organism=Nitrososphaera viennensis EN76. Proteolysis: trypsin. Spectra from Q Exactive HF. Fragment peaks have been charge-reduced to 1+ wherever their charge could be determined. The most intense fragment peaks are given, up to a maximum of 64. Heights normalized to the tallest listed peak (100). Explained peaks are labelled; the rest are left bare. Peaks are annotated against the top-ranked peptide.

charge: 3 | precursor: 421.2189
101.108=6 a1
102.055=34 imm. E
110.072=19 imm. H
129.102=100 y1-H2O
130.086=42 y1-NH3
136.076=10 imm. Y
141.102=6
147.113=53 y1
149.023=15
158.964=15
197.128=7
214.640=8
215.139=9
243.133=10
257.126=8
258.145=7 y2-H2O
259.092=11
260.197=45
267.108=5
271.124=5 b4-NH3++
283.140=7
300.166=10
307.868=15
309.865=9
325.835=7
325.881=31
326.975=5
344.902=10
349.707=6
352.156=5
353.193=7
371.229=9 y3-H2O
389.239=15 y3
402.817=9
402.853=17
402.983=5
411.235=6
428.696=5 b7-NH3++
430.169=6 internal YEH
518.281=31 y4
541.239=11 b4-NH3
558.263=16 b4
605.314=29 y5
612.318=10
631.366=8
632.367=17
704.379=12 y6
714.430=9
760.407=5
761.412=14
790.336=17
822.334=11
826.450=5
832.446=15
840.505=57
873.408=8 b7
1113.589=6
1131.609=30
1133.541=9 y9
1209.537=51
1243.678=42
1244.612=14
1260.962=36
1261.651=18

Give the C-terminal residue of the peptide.
Lysine (K).

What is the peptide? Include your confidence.
KYEHVSELEK (prob. 99%)